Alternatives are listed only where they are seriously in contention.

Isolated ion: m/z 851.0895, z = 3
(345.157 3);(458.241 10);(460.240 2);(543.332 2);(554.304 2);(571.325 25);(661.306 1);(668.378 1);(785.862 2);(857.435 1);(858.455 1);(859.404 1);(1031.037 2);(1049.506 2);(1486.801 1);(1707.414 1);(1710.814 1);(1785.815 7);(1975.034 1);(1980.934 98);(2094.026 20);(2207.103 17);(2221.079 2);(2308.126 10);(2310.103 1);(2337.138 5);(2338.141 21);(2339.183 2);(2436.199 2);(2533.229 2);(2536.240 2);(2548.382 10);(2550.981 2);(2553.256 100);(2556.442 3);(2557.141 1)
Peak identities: y18 (1980.934); y19 (2094.026); y20 (2207.103); y21 (2338.141); b3 (345.157); b4 (458.241); b5 (571.325); b6 (668.378); b5-NH3 (554.304); a5 (543.332)
Plausible peptides: {"NVMLLPVGSADDGAHSQNEK(hib)LNR": 0.30}

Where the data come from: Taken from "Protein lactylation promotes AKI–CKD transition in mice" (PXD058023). The material is from Mus musculus. Recorded for this sample: material: kidney. The sample was digested using trypsin. Spectrometer: timsTOF Pro. Fragment m/z values are singly charged equivalents where a charge could be assigned, and as recorded otherwise.